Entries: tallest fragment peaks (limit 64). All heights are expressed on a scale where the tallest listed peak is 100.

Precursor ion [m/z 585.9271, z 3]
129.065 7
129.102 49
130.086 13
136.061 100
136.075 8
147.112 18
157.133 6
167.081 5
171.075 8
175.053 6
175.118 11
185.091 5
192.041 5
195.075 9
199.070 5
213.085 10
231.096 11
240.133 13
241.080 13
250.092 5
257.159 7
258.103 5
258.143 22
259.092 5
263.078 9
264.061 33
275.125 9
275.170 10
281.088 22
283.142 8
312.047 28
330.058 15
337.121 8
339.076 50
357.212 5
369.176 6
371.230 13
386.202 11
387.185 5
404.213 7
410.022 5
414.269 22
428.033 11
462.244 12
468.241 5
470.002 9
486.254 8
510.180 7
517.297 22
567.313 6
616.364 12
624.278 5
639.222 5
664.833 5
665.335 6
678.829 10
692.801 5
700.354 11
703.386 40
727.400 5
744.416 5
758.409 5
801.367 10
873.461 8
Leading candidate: EEAS(ph)EEKEQVLEQK [99%]
Chemical formula: C69H115N18O33P; Share of listed intensity explained: 30%
Fragment annotation: 129.10 = y1-H2O, 130.09 = y1-NH3, 147.11 = y1, 231.10 = a2, 241.08 = b2-H2O, 257.16 = y2-H2O, 258.14 = y2-NH3, 259.09 = b2, 275.17 = y2, 386.20 = y3-H2O, 387.19 = y3-NH3, 404.21 = y3, 517.30 = y4, 616.36 = y5, 664.83 = y11-H3PO4(2+), 665.34 = y11-H3PO4(2+) M+1, 700.35 = y12-H3PO4(2+), 727.40 = y6-NH3, 744.42 = y6, 873.46 = y7

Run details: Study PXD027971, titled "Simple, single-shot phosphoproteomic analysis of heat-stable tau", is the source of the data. The study covers Macaca mulatta and Rattus norvegicus. Proteins were subjected to digestion with trypsin. Instrument of acquisition: Q Exactive.